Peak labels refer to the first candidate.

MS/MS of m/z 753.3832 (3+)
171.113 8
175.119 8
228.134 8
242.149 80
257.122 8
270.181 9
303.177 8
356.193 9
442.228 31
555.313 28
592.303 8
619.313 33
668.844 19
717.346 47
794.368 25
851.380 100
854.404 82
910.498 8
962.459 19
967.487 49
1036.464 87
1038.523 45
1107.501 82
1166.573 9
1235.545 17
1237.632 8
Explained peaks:
y1 +R 175.119
y5 592.303
y7 +SD 794.368
y8 +G 851.380
y10 +GQ 1036.464
y11 +A 1107.501
b2 +LQ 242.149
b4 +EA 442.228
b5 +I 555.313
b8 +VQQ 910.498
int(VQ) 228.134
int(QQ) 257.122
int(VQQ) 356.193
Match: LQEAIVQQLQAGQGSDTSQTR
Chance of being right: 0.99
Explained intensity: 58% | Bond coverage: 10 of 20 | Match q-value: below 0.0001 | Protein: Bifunctional uridylyltransferase/uridylyl-removing enzyme (glnD, Q88MI2) | Organism: Pseudomonas putida | Measured neutral mass: 2257.128 Da | Stretches of unproven order: L1-Q2, E3-A4, V6-Q8, L9-Q10, G12-Q13, S15-D16, T17-T20

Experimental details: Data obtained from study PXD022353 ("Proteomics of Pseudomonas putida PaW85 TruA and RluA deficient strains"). The biological source of the sample is Pseudomonas putida KT2440. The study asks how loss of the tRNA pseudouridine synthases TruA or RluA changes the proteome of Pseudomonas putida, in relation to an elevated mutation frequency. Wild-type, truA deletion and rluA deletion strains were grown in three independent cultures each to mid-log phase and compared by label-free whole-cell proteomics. The sample: strain: PaW85 (KT2440 isogenic); material: whole cells; genotype: rluA deletion; medium: M9 glucose + casamino acids; time: mid-log phase. The peptides come from proteins digested with trypsin. Note that the instrument was LTQ Orbitrap XL.